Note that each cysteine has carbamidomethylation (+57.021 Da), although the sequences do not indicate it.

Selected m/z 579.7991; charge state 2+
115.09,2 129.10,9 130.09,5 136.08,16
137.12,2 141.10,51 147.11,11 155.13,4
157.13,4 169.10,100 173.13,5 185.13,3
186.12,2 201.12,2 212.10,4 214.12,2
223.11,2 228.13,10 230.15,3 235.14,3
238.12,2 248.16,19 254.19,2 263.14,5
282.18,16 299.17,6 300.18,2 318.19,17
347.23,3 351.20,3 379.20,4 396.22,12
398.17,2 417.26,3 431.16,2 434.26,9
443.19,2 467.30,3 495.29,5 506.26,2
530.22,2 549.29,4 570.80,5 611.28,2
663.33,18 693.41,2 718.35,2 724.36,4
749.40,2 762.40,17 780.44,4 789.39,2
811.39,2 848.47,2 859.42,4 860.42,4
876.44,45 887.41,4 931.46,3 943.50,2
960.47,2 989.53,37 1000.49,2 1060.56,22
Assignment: PAINVNDSVTK as its M+1 isotope - 0.90
Modified residues: none; Formula: C49H84N14O18; Cleavages seen: 10 of 10; Neutral mass: 1157.584 Da (M+1 peak); Residues the ladder does not order: none
Ion assignments: y1-H2O (129.10) | y1-NH3 (130.09) | a2 (141.10) | y1 (147.11) | int(AI-CO) (157.13) | b2 (169.10) | int(VT-CO) (173.13) | int(AI) (185.13) | int(NV-CO) (186.12) | int(VT) (201.12) | int(NV) (214.12) | int(IN) (228.13) | y2-H2O (230.15) | y2 (248.16) | a3 (254.19) | b3 (282.18) | int(AIN) (299.17) | y3 (347.23) | b4-NH3 (379.20) | b4 (396.22) | y4 (434.26) | int(NVND) (443.19) | a5 (467.30) | b5 (495.29) | y5 (549.29) | precursor-NH3++ (570.80) | y6 (663.33) | b7 (724.36) | y7 (762.40) | b8 (811.39) | y8-NH3 (859.42) | y8-NH3 isotope (860.42) | y8 (876.44) | y9 (989.53) | y10 (1060.56)

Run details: Species: Homo sapiens. Conditions of this sample: material: cells; strain: 143B.TK- and its rho0 derivative (mixed); method: SILAC labelling, Q Exactive; silac mix: rho0 cells versus parental 143B.TK- cells. Acquired with HCD fragmentation.